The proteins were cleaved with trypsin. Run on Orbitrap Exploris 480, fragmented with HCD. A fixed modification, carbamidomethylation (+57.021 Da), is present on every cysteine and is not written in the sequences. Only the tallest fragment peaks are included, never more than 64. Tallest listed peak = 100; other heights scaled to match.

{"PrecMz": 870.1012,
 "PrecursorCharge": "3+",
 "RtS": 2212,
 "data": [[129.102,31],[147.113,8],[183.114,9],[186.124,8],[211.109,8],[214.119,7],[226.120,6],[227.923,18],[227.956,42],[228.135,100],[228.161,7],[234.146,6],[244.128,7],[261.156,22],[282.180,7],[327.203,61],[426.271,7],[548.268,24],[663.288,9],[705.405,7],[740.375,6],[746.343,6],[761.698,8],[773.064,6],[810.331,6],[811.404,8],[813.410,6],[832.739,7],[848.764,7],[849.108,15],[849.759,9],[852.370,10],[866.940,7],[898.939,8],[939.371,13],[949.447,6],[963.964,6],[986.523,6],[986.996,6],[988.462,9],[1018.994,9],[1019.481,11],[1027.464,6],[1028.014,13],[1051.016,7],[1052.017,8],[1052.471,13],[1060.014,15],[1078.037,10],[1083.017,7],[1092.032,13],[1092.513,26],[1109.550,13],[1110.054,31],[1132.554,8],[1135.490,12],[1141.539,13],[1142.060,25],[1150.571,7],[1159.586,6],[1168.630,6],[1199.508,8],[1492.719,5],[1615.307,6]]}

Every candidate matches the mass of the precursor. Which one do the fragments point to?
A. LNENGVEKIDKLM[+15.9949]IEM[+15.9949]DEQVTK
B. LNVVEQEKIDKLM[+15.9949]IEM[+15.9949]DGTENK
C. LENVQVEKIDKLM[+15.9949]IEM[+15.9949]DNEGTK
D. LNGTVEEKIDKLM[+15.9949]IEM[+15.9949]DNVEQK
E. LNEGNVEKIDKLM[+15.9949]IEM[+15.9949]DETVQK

Candidate B: LNVVEQEKIDKLM[+15.9949]IEM[+15.9949]DGTENK. Match counts for b and y ions: 2 for A, 16 for B, 10 for C, 2 for D and 2 for E.

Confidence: 0.99
Ions assigned: y1-18 at 129.10, y1 at 147.11, internal-NV-28 at 186.12, b2-17 at 211.11, internal-NV at 214.12, b2 at 228.14, y2-17 at 244.13, y2 at 261.16, b3 at 327.20, b4 at 426.27, y5 at 548.27, y6 at 663.29, b12^2 at 705.41, y7 at 810.33, precursor-64^3 at 848.76, y15-64^2 at 866.94, y15^2 at 898.94, y8 at 939.37, y9-64 at 988.46, y17-17^2 at 1018.99, b18-17^2 at 1051.02, y9 at 1052.47, y18-18^2 at 1083.02, y19-64^2 at 1109.55, b19^2 at 1110.05, y19-18^2 at 1132.55, y10-64 at 1135.49, y19^2 at 1141.54, b10 at 1168.63, y10 at 1199.51